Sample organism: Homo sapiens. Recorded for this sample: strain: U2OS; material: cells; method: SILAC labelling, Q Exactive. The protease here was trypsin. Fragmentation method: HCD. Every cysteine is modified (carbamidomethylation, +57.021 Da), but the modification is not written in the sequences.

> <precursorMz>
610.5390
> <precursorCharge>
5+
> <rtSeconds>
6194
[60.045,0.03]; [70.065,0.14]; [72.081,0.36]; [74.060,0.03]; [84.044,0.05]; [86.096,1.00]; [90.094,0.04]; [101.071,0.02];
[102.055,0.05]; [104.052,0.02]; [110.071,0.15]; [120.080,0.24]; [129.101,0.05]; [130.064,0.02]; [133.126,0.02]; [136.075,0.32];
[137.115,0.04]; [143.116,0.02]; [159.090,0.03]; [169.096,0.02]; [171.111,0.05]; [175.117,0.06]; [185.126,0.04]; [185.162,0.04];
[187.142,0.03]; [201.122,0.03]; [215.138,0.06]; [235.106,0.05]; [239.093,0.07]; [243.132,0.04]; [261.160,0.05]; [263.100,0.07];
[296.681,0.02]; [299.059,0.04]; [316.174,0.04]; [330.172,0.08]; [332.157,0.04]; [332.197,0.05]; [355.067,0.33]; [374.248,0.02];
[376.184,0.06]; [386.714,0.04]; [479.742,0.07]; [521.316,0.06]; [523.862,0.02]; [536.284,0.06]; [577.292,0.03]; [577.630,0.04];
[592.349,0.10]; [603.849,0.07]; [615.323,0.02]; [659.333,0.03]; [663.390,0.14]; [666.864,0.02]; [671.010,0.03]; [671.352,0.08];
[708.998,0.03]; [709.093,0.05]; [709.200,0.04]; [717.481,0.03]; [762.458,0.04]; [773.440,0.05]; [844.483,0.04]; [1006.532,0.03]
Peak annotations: 175.117 = y(1); 374.248 = y(3); 521.316 = y(4); 261.160 = y(4)(2+); 592.349 = y(5); 296.681 = y(5)(2+); 663.390 = y(6); 332.197 = y(6)(2+); 762.458 = y(7); 603.849 = y(11)(2+); 659.333 = b(5); 330.172 = b(5)(2+); 386.714 = b(6)(2+); 479.742 = b(8)(2+); 536.284 = b(9)(2+); 577.292 = b(15)(3+); 671.010 = b(18)(3+); 143.116 = int VA-CO; 169.096 = int PA; 171.111 = int VA; 185.126 = int LA; 201.122 = int LS; 235.106 = int AY; 332.157 = int PAY; 376.184 = int DLF; 60.045 = imm(S); 70.065 = imm(P); 72.081 = imm(V); 86.096 = imm(L/I); 110.071 = imm(H); 120.080 = imm(F); 136.075 = imm(Y); 577.630 = b(15)(3+) M+1
First choice: ARFFHLADLFLSSSHLPAYLVAAFAKR
Estimated confidence: firm, 99%
Modified residues: none
Elemental formula: C146H218N38O34
Calculated mass: 3047.6498 Da
Explained intensity: 70%
Cleavages seen: 13 of 26
From protein: Nucleolar complex protein 4 homolog (NOC4L, Q9BVI4)
Location: 345-371
Protein's organism: Homo sapiens
Observed mass: 3047.659 Da